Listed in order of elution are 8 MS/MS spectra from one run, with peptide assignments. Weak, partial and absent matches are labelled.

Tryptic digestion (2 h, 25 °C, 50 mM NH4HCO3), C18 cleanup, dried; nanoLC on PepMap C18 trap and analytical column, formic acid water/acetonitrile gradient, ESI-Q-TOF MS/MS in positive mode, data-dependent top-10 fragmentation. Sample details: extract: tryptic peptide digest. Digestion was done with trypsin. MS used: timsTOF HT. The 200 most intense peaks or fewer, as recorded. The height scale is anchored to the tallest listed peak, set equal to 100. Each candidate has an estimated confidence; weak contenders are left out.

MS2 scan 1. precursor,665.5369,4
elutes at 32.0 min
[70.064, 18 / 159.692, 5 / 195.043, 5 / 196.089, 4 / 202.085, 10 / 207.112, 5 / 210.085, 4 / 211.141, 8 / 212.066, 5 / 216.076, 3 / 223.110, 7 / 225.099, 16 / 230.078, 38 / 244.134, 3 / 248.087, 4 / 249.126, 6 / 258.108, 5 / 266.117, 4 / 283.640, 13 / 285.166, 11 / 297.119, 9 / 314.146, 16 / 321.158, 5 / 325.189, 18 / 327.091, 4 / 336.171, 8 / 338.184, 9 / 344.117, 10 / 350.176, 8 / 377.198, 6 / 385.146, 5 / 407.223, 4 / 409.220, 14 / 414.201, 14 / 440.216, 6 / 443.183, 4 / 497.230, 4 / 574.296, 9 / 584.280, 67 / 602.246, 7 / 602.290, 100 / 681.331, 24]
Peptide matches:
1) RQETSPINDNVSHC[Carbamidomethyl]C[Carbamidomethyl]SDSYAYR	90%
Peaks accounted for: b5 = 602.290, b5-H2O = 584.280, int. ND = 230.078, b6-H2O = 681.331, int. PIN = 325.189, imm. P = 70.064, int. SH = 225.099, y3 = 409.220, b2 = 285.166, y2 = 338.184, a5 = 574.296, b6^2 = 350.176, b4-H2O^2 = 249.126, int. PIND = 440.216, int. QE = 258.108, y2-NH3 = 321.158

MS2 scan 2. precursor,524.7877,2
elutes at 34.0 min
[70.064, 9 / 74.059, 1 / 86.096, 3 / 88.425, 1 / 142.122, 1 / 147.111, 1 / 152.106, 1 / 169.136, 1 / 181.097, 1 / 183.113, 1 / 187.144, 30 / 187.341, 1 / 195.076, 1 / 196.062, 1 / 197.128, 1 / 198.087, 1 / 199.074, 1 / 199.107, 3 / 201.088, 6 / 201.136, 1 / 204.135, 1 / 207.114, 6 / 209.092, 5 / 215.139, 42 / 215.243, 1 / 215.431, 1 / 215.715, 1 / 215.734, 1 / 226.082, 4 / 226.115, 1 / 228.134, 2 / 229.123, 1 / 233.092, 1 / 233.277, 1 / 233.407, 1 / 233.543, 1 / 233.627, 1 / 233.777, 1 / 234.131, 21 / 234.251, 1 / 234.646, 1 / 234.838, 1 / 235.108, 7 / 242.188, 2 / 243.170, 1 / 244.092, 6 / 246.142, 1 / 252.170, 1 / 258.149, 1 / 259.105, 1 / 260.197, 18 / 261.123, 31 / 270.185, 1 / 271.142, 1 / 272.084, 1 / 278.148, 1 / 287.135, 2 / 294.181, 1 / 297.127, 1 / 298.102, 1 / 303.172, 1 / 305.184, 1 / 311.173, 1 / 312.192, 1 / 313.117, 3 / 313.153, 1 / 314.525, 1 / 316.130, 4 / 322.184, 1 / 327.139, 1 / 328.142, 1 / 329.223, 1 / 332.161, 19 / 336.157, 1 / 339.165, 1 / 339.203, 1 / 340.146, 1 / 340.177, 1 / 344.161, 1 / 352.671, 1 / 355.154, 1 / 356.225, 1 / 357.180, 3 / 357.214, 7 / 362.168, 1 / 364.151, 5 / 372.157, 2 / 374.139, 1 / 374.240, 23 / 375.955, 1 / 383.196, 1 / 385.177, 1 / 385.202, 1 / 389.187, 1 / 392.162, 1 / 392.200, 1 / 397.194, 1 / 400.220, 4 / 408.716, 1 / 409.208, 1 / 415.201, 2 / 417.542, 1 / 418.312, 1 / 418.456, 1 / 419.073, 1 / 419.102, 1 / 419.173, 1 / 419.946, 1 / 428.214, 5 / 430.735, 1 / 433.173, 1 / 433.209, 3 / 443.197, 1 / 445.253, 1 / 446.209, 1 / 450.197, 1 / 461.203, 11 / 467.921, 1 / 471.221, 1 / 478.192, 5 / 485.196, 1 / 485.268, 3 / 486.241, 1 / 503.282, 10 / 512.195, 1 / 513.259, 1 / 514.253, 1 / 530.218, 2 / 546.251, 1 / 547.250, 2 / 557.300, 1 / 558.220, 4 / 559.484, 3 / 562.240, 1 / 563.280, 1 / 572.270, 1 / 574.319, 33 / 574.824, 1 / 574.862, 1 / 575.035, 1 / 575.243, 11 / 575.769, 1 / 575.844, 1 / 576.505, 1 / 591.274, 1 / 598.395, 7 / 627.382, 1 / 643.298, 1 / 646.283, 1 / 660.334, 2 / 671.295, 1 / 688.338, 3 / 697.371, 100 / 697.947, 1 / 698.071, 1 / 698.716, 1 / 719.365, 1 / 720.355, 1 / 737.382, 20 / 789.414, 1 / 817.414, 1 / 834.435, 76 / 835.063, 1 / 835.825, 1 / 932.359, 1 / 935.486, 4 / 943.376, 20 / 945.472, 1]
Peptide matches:
1) LTPYAENLK	99%
Peaks accounted for: y7 = 834.435, b2 = 215.139, y5 = 574.319, int. PY = 261.123, a2 = 187.144, y3 = 374.240, y6 = 737.382, int. PYA = 332.161, y2 = 260.197, int. PYAEN = 575.243, int. PYAE = 461.203, y4 = 503.282, imm. P = 70.064, y3-NH3 = 357.214, int. YA = 235.108, int. EN = 244.092, int. YA-CO = 207.114, int. AE = 201.088, int. AENL = 428.214, int. YAE = 364.151, int. YAEN = 478.192, int. EN-H2O = 226.082, y8 = 935.486, int. TPYA = 433.209, y4-H2O = 485.268, int. ENL = 357.180, imm. L/I = 86.096, int. TP = 199.107, y2-H2O = 242.188, int. NL = 228.134, b2-H2O = 197.128, b3-H2O = 294.181, y7-NH3^2 = 409.208, y7-NH3 = 817.414, y6-NH3 = 720.355, y1 = 147.111, int. ENL-H2O = 339.165, int. TP-H2O = 181.097, b3 = 312.192, y2-NH3 = 243.170, y6-H2O = 719.365, y7-H2O^2 = 408.716, imm. T = 74.059

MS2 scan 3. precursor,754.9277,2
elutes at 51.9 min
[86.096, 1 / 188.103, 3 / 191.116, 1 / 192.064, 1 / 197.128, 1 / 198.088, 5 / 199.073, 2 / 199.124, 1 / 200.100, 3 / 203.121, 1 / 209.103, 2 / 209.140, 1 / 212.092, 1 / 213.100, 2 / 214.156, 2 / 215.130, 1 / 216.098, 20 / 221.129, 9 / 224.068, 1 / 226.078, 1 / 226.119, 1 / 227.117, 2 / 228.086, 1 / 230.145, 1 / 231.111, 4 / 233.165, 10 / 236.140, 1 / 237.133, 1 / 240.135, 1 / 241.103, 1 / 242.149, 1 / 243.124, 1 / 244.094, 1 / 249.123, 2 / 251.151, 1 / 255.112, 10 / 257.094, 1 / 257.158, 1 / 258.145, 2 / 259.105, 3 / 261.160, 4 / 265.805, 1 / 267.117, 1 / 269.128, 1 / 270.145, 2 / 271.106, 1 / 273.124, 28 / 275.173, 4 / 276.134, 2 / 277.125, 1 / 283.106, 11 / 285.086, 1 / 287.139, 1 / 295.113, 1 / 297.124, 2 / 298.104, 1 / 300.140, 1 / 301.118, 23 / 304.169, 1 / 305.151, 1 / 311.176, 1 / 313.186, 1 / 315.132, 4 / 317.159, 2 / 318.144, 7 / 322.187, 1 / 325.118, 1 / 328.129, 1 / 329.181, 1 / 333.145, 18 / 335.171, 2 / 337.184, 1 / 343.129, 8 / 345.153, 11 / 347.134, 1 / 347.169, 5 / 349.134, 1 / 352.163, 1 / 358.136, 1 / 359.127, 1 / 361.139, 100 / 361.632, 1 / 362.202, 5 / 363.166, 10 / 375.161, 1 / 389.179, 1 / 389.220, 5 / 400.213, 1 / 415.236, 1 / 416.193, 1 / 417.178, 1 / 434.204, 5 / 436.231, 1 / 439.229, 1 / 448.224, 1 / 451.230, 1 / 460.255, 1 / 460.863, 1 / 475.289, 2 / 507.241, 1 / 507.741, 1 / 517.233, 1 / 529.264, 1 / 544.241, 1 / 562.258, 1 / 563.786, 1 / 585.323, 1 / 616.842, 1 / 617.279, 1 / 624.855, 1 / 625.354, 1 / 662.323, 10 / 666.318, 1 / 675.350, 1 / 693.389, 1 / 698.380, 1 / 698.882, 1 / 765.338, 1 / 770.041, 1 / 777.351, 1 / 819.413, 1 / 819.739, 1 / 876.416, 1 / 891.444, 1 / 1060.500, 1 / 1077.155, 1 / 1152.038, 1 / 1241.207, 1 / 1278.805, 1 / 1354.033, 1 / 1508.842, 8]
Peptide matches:
1) IFQADKLAFLSQK	90%
Peaks accounted for: a2 = 233.165, parent = 1508.842, b3 = 389.220, y3 = 362.202, b2 = 261.160, y2 = 275.173, y2-NH3 = 258.145, y4 = 475.289, b4 = 460.255, y11^2 = 624.855, y12^2 = 698.380, y11^2 isotope = 625.354, y6 = 693.389, y12^2 isotope = 698.882, imm. L/I = 86.096

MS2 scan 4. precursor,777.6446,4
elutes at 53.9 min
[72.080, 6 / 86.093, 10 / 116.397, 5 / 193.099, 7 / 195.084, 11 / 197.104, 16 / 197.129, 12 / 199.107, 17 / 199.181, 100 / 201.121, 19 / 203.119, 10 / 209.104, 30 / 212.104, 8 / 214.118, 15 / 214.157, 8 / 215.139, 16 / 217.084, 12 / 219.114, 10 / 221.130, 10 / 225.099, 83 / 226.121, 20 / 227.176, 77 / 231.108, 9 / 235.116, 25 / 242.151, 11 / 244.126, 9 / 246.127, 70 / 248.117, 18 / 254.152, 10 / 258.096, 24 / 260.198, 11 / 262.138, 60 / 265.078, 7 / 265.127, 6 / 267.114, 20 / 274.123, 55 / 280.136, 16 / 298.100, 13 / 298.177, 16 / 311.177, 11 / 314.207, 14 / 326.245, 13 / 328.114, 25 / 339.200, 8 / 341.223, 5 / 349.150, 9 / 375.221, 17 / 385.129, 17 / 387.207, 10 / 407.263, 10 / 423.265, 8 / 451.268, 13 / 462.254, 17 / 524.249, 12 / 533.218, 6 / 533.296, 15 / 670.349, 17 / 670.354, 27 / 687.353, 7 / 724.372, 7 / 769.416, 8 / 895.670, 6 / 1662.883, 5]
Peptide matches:
1) LLSHC[Carbamidomethyl]LLVTLAAHHPDDFNPSVHASLDK	90%
Peaks accounted for: a2 = 199.181, b2 = 227.176, y2 = 262.138, y6 = 670.354, int. PDD = 328.114, y4 = 462.254, int. SHC[Carbamidomethyl] = 385.129, y3 = 375.221, y5 = 533.296, b3 = 314.207, int. LLV = 326.245, b4 = 451.268, int. C[Carbamidomethyl]LL = 387.207, y2-H2O = 244.126, y7 = 769.416, b6 = 724.372, imm. V = 72.080

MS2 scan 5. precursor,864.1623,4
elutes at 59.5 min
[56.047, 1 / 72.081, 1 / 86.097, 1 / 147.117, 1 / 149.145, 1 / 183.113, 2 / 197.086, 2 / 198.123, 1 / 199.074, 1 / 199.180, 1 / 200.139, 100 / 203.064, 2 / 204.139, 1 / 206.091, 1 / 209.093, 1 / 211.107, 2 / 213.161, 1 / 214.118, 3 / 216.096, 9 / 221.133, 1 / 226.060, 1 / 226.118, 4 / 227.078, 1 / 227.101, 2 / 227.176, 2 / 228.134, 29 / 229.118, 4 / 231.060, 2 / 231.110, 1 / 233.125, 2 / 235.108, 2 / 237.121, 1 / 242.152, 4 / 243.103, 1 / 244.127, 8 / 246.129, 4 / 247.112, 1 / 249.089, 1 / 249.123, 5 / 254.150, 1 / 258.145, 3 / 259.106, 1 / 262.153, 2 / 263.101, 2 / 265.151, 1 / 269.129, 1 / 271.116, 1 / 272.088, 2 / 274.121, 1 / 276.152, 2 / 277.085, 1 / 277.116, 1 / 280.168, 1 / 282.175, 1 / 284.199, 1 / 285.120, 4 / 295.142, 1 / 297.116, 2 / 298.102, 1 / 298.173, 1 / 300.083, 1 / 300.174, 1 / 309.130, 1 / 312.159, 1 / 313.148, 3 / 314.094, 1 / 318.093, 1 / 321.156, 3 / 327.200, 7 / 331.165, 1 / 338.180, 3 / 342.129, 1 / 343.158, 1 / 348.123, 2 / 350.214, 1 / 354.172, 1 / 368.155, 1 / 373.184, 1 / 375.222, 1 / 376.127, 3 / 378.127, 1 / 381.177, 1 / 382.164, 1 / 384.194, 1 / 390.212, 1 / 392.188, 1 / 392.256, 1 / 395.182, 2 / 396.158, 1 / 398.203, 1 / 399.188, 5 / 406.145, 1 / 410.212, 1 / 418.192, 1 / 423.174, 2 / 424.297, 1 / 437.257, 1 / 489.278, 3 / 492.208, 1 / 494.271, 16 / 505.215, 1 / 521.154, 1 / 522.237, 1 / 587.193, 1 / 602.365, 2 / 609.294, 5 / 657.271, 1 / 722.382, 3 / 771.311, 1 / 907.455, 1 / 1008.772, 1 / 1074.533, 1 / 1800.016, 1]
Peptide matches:
1) NIVNNGHSFNVEFDDSSDKSVLQGGALDGVYR	60%
2) something else	40%
Peaks accounted for: a2 = 200.139, b2 = 228.134, y4 = 494.271, int. DK = 244.127, b3 = 327.200, int. EF-CO = 249.123, y5 = 609.294, int. VE = 229.118, y2-NH3 = 321.156, y2 = 338.180, int. VN = 214.118, y6 = 722.382, int. SF = 235.108, b2-NH3 = 211.107, int. DD = 231.060, int. DS = 203.064, int. NNGH = 423.174, int. FD = 263.101, int. FDD = 378.127, int. EF-H2O = 259.106, int. NGH = 309.130, int. SSDK = 418.192, int. NGHS = 396.158, y9 = 907.455, int. NVE = 343.158, imm. L/I = 86.097, int. DDS = 318.093, int. EF = 277.116, imm. V = 72.081

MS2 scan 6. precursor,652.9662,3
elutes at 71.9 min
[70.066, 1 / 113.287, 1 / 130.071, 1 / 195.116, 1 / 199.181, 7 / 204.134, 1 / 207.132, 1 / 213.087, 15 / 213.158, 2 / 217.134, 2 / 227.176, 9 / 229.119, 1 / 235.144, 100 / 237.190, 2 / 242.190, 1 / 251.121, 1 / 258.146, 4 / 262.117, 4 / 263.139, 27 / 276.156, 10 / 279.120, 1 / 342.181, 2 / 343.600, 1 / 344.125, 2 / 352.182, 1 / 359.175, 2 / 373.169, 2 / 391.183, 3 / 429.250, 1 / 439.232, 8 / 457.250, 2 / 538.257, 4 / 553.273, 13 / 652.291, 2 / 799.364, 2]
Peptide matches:
1) YVPPPFNPDMFNFDEK	90%
Peaks accounted for: a2 = 235.144, b2 = 263.139, int. PD = 213.087, y2 = 276.156, b4-H2O = 439.232, int. FN = 262.117, y4 = 538.257, y2-H2O = 258.146, y3 = 391.183, int. PFN = 359.175, b4 = 457.250, y3-H2O = 373.169, b3-H2O = 342.181, y6 = 799.364, y2-NH3^2 = 130.071, imm. P = 70.066, a4 = 429.250

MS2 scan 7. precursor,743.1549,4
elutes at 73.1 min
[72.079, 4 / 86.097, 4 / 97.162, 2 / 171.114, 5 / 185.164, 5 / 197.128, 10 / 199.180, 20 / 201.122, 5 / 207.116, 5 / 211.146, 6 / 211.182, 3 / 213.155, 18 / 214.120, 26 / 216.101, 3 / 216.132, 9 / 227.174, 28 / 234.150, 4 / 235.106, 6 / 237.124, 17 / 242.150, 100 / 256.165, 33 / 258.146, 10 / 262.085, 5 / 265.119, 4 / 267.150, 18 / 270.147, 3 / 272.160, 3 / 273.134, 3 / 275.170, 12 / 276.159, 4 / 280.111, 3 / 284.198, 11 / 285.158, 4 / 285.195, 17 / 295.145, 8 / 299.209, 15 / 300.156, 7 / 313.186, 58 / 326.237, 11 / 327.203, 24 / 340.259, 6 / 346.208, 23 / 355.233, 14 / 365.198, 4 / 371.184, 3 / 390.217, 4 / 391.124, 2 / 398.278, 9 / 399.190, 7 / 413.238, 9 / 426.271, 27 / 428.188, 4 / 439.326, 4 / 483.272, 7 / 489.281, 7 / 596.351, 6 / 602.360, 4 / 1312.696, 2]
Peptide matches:
1) VAAALVEAVNHIDDIAGALSKLSDLHAQK	90%
Peaks accounted for: b3 = 242.150, b4 = 313.186, int. AAL = 256.165, b5 = 426.271, int. AAA = 214.120, int. AAAL = 327.203, y3 = 346.208, a4 = 285.195, int. AALV = 355.233, y2 = 275.170, int. ALV = 284.198, y2-NH3 = 258.146, int. ALVE = 413.238, a5 = 398.278, y4 = 483.272, int. VEA = 300.156, y5 = 596.351, b2 = 171.114, int. AVN = 285.158, imm. V = 72.079, imm. L/I = 86.097, int. ALS = 272.160, b26^2 = 1312.696

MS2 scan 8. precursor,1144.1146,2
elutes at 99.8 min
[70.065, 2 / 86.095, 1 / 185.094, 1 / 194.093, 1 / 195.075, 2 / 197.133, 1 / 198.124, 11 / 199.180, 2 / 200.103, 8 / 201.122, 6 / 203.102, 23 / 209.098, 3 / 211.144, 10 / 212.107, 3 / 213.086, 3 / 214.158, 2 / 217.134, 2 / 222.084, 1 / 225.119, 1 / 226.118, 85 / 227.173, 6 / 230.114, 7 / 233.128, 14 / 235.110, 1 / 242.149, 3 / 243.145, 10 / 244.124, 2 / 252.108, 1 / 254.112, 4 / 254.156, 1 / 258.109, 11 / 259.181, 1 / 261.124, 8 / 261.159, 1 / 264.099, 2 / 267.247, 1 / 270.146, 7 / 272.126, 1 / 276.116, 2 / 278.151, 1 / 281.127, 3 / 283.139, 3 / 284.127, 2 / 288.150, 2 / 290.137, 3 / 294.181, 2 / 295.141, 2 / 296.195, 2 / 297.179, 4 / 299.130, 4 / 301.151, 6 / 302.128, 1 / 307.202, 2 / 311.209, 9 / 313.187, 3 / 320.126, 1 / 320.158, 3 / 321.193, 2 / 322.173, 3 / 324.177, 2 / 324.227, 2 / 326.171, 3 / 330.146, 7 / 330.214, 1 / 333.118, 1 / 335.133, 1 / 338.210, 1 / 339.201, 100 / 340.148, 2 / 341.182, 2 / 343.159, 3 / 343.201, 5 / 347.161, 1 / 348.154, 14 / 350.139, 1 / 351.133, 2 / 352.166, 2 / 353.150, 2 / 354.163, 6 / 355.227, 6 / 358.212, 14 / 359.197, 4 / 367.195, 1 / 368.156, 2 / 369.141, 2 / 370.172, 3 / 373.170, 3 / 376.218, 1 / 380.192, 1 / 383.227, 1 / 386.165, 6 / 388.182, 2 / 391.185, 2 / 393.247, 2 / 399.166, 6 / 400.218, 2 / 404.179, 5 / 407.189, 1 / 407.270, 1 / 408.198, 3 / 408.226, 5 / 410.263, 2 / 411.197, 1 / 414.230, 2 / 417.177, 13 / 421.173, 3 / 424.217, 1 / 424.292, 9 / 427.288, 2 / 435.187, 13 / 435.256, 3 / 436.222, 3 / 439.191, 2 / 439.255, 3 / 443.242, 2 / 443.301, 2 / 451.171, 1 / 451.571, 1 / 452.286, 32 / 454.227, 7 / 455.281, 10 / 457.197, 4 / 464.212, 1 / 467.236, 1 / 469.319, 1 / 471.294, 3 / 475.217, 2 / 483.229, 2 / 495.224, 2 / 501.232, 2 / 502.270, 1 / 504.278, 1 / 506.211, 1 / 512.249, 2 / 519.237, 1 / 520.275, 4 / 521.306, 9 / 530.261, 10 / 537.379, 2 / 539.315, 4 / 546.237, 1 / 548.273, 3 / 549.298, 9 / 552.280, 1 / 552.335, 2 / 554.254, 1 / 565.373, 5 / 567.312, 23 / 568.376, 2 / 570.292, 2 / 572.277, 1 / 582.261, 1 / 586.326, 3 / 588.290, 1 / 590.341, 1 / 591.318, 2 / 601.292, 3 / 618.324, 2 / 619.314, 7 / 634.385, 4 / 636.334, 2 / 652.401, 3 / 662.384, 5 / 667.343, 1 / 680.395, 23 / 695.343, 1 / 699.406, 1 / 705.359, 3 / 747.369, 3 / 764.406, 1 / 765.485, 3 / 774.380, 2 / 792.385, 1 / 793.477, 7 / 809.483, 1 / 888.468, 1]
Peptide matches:
1) LDLPQLLPLFPYSSIAQTSSP	90%
Peaks accounted for: y2 = 203.102, b5 = 567.312, b6 = 680.395, b5-H2O = 549.298, b7 = 793.477, a2 = 201.122, b6-H2O = 662.384, a5 = 539.315, b4 = 439.255, a6 = 652.401, y4-H2O = 373.170, y3 = 290.137, a7 = 765.485, y4 = 391.185, y5-H2O = 501.232, imm. P = 70.065, y2-H2O = 185.094, y3-H2O = 272.126, y5 = 519.237, imm. L/I = 86.095, y6-H2O = 572.277